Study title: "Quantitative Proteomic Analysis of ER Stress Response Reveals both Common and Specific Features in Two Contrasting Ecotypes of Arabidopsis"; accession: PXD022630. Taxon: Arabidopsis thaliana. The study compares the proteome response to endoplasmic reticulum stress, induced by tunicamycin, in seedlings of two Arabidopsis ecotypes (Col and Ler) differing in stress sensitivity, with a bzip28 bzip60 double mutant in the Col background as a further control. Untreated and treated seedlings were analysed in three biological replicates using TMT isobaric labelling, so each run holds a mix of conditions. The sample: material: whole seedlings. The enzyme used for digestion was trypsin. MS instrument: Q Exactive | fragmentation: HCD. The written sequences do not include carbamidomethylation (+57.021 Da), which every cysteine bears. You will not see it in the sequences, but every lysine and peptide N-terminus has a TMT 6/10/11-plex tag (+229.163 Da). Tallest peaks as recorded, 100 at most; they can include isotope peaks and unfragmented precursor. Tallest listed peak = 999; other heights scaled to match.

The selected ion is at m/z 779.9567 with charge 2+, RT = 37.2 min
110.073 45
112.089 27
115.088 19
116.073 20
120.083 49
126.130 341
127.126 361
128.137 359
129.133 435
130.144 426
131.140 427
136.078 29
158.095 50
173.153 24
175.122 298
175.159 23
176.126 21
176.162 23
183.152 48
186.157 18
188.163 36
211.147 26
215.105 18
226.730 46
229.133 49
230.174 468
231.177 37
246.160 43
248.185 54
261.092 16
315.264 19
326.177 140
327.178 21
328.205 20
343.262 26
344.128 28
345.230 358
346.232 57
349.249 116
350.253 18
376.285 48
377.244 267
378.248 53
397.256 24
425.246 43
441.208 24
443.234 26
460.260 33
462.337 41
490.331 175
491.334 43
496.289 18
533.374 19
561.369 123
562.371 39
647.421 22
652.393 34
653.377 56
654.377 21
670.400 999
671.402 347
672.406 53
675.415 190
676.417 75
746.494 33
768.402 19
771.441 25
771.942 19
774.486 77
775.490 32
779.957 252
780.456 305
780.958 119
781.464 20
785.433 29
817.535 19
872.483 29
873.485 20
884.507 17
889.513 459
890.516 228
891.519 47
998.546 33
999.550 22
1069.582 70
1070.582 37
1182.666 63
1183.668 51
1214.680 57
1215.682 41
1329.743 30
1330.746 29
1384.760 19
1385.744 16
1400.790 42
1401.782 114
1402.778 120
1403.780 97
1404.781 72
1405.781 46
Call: FLANIDPVDVAR
Match confidence: 0.99
Also possible: none in contention
Modified residues: only the fixed ones
Calculated monoisotopic mass: 1557.8718 Da
Precursor error: +17.4 ppm
Intensity explained: 63%
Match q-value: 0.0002
Neutral mass: 1557.899 Da
Order taken from the database: I5-V8
Peak annotations: 112.089 [immonium R-17], 120.083 [immonium F], 126.130 [reporter ion], 127.126 [reporter ion], 128.137 [reporter ion], 129.133 [reporter ion], 130.144 [reporter ion], 131.140 [reporter ion], 158.095 [y1-17], 175.122 [y1], 176.126 [y1 M+1], 229.133 [y2-17], 230.174 [tag ion], 231.177 [tag ion M+1], 246.160 [y2], 326.177 [IDP internal], 327.178 [IDP internal M+1], 328.205 [y3-17], 345.230 [y3], 346.232 [y3 M+1], 349.249 [a1], 350.253 [a1 M+1], 377.244 [b1], 378.248 [b1 M+1], 425.246 [IDPV internal], 443.234 [y4-17], 460.260 [y4], 462.337 [a2], 490.331 [b2], 491.334 [b2 M+1], 533.374 [a3], 561.369 [b3], 562.371 [b3 M+1], 647.421 [a4], 675.415 [b4], 676.417 [b4 M+1], 771.441 [parent-17^2+], 771.942 [parent-17^2+ M+1], 779.957 [parent^2+], 780.456 [parent^2+ M+1], 780.958 [parent^2+ M+2], 781.464 [parent^2+ M+3], 884.507 [y8], 998.546 [y9], 999.550 [y9 M+1], 1069.582 [y10], 1070.582 [y10 M+1], 1182.666 [y11], 1183.668 [y11 M+1], 1214.680 [b9], 1215.682 [b9 M+1]